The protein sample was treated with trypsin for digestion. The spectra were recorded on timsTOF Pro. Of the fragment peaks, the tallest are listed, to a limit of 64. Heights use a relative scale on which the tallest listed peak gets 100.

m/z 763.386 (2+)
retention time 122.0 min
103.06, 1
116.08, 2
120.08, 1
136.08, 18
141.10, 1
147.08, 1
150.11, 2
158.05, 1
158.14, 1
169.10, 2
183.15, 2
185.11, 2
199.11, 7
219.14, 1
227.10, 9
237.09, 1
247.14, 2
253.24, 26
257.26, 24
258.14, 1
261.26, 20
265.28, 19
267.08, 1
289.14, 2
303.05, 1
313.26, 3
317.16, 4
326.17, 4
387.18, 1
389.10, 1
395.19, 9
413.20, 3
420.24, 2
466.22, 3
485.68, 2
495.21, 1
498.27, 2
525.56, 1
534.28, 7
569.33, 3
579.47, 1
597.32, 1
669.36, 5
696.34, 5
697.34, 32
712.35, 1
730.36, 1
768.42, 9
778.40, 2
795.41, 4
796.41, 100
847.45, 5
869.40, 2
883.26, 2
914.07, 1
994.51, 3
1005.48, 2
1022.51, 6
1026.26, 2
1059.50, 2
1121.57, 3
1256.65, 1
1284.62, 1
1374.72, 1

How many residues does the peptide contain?
11 residues long.

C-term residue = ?
D, aspartate.

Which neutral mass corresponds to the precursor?
Take the m/z, subtract 1.00728, multiply what remains by 2, and you get 1524.757 Da.

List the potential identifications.
[TMTpro]-DNYVPEVSALD (prob. 99%)

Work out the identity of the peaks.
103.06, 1 [unknown]
116.08, 2 [unknown]
120.08, 1 [unknown]
136.08, 18 [immonium Y]
141.10, 1 [unknown]
147.08, 1 [unknown]
150.11, 2 [unknown]
158.05, 1 [unknown]
158.14, 1 [unknown]
169.10, 2 [unknown]
183.15, 2 [unknown]
185.11, 2 [unknown]
199.11, 7 [unknown]
219.14, 1 [unknown]
227.10, 9 [int. PE]
237.09, 1 [unknown]
247.14, 2 [unknown]
253.24, 26 [unknown]
257.26, 24 [unknown]
258.14, 1 [int. VSA]
261.26, 20 [unknown]
265.28, 19 [unknown]
267.08, 1 [unknown]
289.14, 2 [unknown]
303.05, 1 [unknown]
313.26, 3 [unknown]
317.16, 4 [unknown]
326.17, 4 [int. VPE]
387.18, 1 [y4-H2O]
389.10, 1 [unknown]
395.19, 9 [unknown]
413.20, 3 [int. PEVS]
420.24, 2 [b1]
466.22, 3 [unknown]
485.68, 2 [unknown]
495.21, 1 [unknown]
498.27, 2 [unknown]
525.56, 1 [unknown]
534.28, 7 [b2]
569.33, 3 [unknown]
579.47, 1 [unknown]
597.32, 1 [int. PEVSAL]
669.36, 5 [a3]
696.34, 5 [unknown]
697.34, 32 [b3]
712.35, 1 [y7-H2O]
730.36, 1 [y7]
768.42, 9 [a4]
778.40, 2 [b4-H2O]
795.41, 4 [unknown]
796.41, 100 [b4]
847.45, 5 [unknown]
869.40, 2 [unknown]
883.26, 2 [unknown]
914.07, 1 [unknown]
994.51, 3 [unknown]
1005.48, 2 [b6-NH3]
1022.51, 6 [b6]
1026.26, 2 [unknown]
1059.50, 2 [unknown]
1121.57, 3 [b7]
1256.65, 1 [unknown]
1284.62, 1 [unknown]
1374.72, 1 [b10-H2O]

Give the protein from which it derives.
Small ribosomal subunit protein eS17 (RPS17, P63274), residues 82 to 92 (not unique: other genes encoding it, 2).